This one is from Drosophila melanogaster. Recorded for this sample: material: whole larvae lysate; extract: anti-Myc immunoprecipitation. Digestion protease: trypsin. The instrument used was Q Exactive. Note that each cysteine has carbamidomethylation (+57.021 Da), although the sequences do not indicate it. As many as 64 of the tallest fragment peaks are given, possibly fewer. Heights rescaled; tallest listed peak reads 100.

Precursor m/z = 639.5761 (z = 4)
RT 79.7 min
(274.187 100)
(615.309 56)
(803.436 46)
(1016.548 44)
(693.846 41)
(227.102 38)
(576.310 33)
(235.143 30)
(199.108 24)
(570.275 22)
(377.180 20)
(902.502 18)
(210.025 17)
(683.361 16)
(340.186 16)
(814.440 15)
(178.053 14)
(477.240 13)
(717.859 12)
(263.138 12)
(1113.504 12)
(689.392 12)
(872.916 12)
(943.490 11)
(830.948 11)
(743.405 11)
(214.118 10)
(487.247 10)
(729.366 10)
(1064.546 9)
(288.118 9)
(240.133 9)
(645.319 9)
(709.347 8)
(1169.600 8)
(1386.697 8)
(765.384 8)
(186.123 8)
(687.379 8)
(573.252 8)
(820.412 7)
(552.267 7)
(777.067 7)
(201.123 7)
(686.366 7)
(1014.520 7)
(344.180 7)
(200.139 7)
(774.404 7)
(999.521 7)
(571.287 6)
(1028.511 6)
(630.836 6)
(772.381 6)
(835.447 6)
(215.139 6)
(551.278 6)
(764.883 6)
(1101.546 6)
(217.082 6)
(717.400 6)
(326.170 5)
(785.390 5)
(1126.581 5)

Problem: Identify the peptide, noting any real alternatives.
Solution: PELTEIKSEAAPSTSAEAKPEDVR - 99%

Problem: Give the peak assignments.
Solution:
| m/z | ion |
|---|---|
| 274.19 | y2 |
| 615.31 | y5 |
| 743.41 | y6 |
| 814.44 | y7 |
| 943.49 | y8 |
| 1014.52 | y9 |
| 1101.55 | y10 |
| 551.28 | y10++ |
| 645.32 | y12++ |
| 1386.70 | y13 |
| 693.85 | y13++ |
| 729.37 | y14++ |
| 764.88 | y15++ |
| 872.92 | y17++ |
| 777.07 | y22+++ |
| 227.10 | b2 |
| 340.19 | b3 |
| 570.28 | b5 |
| 683.36 | b6 |
| 1169.60 | b11 |
| 552.27 | b5-H2O |
| 199.11 | a2 |
| 200.14 | int. AK |
| 215.14 | int. LT |
| 217.08 | int. SE |
| 240.13 | int. AAP |
| 288.12 | int. SEA |
| 326.17 | int. ELT-H2O |
| 344.18 | int. ELT |
| 573.25 | int. PSTSAE |
| 765.38 | y15++ isotope |